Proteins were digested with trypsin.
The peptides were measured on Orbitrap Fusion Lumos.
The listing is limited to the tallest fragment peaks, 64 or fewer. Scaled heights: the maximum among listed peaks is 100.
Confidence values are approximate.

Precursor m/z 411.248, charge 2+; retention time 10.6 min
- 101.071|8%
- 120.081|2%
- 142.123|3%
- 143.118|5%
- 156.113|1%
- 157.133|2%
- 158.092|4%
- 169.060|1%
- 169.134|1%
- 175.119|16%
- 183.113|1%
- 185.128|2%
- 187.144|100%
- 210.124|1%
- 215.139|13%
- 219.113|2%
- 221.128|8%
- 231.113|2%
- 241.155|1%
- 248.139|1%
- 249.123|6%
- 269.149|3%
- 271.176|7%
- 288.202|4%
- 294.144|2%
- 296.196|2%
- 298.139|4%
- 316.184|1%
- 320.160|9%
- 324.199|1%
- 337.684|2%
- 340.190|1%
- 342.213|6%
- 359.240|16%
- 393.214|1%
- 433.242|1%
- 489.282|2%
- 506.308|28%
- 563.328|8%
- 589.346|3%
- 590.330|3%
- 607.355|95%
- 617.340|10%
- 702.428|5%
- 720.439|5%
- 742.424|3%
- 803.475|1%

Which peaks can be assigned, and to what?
{"y1 +R": 175.12, "y2 +L": 288.20, "y3 +A": 359.24, "y4 +F": 506.31, "y5 +T": 607.36, "y6 +L": 720.44, "b2 +TL": 215.14, "b3 +T": 316.18, "y1-NH3": 158.09, "y2-NH3": 271.18, "y3-NH3": 342.21, "y4-NH3": 489.28, "y5-H2O": 589.35, "y5-NH3": 590.33, "y6-H2O": 702.43, "a2": 187.14, "int. AL-CO": 157.13, "int. AL": 185.13, "int. FA": 219.11, "int. TF-CO": 221.13, "int. TF-H2O": 231.11, "int. TF": 249.12, "int. TFA": 320.16, "int. LTFA": 433.24, "Imm-F": 120.08}

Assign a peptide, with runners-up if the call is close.
TLTFALR
Probability correct: 99%
Could also be: nothing close

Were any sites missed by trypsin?
Missed cleavages: none.

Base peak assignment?
What appears at m/z 187.144 is a2, namely the first 2 residues (TL), charge 1+, minus CO.